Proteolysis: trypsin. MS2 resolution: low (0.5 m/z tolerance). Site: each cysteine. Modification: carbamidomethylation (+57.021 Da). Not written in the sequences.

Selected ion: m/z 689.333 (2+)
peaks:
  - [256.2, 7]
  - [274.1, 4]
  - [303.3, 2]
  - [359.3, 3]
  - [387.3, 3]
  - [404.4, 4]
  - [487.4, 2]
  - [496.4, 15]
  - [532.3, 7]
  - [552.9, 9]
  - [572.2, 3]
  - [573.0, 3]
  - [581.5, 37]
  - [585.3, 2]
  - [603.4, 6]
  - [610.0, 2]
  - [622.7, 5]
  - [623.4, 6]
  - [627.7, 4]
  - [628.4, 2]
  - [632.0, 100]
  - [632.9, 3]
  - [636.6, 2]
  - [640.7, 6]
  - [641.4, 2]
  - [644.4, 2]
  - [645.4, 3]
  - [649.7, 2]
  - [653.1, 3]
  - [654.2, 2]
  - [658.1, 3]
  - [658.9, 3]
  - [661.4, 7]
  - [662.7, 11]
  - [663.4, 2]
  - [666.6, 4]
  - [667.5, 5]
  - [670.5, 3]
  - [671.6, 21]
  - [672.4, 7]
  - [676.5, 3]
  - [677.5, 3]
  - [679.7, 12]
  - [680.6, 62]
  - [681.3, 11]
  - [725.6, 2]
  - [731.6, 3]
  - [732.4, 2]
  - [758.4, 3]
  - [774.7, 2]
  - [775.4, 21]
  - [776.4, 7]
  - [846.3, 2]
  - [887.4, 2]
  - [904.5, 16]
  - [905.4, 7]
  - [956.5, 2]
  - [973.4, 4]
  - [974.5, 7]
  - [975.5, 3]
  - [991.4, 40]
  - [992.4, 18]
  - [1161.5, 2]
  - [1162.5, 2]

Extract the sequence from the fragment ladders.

Given a precursor m/z of 689.333 and a charge of 2+, the neutral mass equals 1376.651 Da.

Stepping through the y ions from the C-terminus, beginning from water plus a proton (19.018):
y2 303.3: +284.3 = possibly F + H, or H + M(+15.99), or K/Q + R (order not shown)
y3 404.4: +101.1 = T
y4 532.3: +127.9 = K/Q
y5 661.4: +129.1 = E
y6 775.4: +114.0 = N
y7 904.5: +129.1 = E
y8 991.4: +86.9 = S
y10 1161.5: +170.1 = possibly A + V, or G + L/I (order not shown)
Beyond the last y ion, up to the whole peptide (MH+): 216.2 = possibly D + T, or E + S (order not shown)

b series, N-terminal residue first, counted from a proton (1.007):
b 274.1: +273.1 = possibly C(+57.02) + L/I, or S + W (order not shown)
b 603.4: +329.3 = an unread stretch
b 846.3: +242.9 = possibly D + K/Q, or E + N, or G + W, or R + S (order not shown)

Between the cleavages of b 274.1 and y 1161.5, by the precursor mass: 56.9 = G
Between the cleavages of b 274.1 and y 991.4, by the precursor mass: 113.2 = L/I

These singly charged ions give only part of the sequence: (216.2 Da)GLSENE(K/Q)T(284.3 Da). L stands for leucine or isoleucine, which have the same mass.

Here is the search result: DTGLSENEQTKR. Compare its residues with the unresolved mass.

216.2: DT, 216.075 by calculation
284.3: KR, 284.196 by calculation
Peptide mass: 1376.653 Da (calculated).

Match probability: 0.99
Peak annotations:
y2: 303.3
y3: 404.4
y4: 532.3
y5: 661.4
y6: 775.4
y7: 904.5
y8: 991.4
y8++: 496.4
y9++: 552.9
y10: 1161.5
y10++: 581.5
y11++: 632.0
b3: 274.1
b6: 603.4
b8: 846.3
y5-NH3: 644.4
y6-NH3: 758.4
y8-H2O: 973.4
b3-H2O: 256.2
b6-H2O: 585.3
b9-H2O: 956.5
a4: 359.3
precursor-H2O++: 680.6
y6 M+1: 776.4
y7 M+1: 905.4
y8 M+1: 992.4